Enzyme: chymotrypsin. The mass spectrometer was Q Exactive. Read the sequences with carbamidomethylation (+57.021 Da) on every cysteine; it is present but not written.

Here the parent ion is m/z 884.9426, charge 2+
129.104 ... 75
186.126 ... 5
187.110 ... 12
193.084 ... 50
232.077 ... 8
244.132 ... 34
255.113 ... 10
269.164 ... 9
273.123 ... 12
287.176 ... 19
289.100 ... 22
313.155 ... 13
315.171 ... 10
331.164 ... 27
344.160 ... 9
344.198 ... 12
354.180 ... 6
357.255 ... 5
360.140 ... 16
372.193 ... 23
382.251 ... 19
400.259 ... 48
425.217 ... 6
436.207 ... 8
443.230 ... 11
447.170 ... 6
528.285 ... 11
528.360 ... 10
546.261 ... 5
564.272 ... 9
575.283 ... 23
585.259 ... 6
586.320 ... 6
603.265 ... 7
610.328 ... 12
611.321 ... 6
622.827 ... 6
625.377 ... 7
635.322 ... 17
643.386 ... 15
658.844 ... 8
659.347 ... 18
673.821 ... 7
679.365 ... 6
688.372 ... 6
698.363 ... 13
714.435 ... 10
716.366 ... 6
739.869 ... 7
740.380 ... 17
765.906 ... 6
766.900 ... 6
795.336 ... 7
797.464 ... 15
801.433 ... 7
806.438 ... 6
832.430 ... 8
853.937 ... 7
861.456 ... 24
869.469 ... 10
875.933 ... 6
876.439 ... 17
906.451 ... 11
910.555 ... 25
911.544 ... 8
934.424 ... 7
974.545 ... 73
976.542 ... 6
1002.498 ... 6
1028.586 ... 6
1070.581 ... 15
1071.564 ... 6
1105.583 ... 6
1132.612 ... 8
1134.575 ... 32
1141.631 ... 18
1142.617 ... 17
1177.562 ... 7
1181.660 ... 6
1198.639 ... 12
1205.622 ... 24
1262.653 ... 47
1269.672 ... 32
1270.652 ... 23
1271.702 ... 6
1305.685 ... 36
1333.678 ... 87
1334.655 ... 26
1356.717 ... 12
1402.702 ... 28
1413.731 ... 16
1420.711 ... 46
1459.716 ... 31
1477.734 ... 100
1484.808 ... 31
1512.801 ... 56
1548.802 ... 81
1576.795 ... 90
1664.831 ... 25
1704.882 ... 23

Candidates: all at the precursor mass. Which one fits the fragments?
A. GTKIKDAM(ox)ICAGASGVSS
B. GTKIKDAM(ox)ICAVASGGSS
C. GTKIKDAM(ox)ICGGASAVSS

A

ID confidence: secure, 99%
Ions assigned: 187.110 is int VS | 193.084 is y2+ | 232.077 is int CA | 244.132 is int KD | 269.164 is b3-H2O+ | 273.123 is int GASG | 287.176 is b3+ | 289.100 is int CAG | 315.171 is int KDA | 331.164 is y4-H2O+ | 360.140 is int CAGA | 382.251 is b4-H2O+ | 400.259 is b4+ | 436.207 is y5+ | 528.360 is b5+ | 546.261 is y7-H2O+ | 564.272 is y7+ | 622.827 is b12-H2O++ | 625.377 is b6-H2O+ | 643.386 is b6+ | 714.435 is b7+ | 795.336 is y9+ | 797.464 is b8-CH4SO+ | 832.430 is b17++ | 861.456 is b8+ | 875.933 is p-H2O++ | 876.439 is p-NH3++ | 974.545 is b9+ | 1070.581 is b10-CH4SO+ | 1134.575 is b10+ | 1198.639 is b12-CH4SO+ | 1205.622 is b11+ | 1262.653 is b12+ | 1269.672 is b13-CH4SO+ | 1305.685 is a13+ | 1333.678 is b13+ | 1356.717 is b14-CH4SO+ | 1402.702 is b14-H2O+ | 1413.731 is b15-CH4SO+ | 1420.711 is b14+ | 1459.716 is b15-H2O+ | 1477.734 is b15+ | 1512.801 is b16-CH4SO+ | 1548.802 is a16+ | 1576.795 is b16+